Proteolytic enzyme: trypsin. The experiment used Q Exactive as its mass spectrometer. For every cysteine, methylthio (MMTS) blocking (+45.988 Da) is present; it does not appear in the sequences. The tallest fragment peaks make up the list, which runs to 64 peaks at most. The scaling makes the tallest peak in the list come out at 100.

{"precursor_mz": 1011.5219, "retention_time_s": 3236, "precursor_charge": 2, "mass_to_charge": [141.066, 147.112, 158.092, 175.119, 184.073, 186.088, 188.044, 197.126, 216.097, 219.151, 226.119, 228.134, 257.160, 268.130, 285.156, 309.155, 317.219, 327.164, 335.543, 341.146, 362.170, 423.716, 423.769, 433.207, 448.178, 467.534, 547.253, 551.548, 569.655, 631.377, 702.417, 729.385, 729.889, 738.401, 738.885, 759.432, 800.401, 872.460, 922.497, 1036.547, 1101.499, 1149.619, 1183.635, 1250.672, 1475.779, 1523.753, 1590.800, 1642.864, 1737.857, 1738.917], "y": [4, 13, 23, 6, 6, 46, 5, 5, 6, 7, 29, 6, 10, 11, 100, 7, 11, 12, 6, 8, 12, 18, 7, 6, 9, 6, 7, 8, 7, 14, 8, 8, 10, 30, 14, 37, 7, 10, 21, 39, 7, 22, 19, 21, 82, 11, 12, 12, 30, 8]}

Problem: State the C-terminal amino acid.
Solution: Residue: lysine (K).

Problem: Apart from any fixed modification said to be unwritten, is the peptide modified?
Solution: No, none.

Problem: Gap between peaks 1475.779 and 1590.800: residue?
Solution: Peak-to-peak difference 115.021; matches aspartate (D), residue mass 115.027.

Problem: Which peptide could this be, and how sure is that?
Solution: NAVFDPQTLNYGASNIAVK
Probability correct: 0.99
Could also be: n/a

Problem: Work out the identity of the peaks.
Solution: 285.156 b3+; 1475.779 y14+; 186.088 b2+; 1036.547 y10+; 759.432 y8+; 1737.857 y16+; 738.401 y14++; 226.119 PQ internal; 158.092 a2+; 1149.619 y11+; 922.497 y9+; 1250.672 y12+; 631.377 y6+; 147.112 y1+; 1590.800 y15+; 327.164 PQT internal; 362.170 VFD internal; 268.130 b3-NH3+; 317.219 y3+; 257.160 a3+; 729.889 y14-NH3++; 729.385 y14-H2O++; 341.146 DPQ internal; 702.417 y7+; 547.253 b5+; 309.155 PQT-H2O internal; 433.207 AVFD internal; 228.134 LN internal; 216.097 GAS internal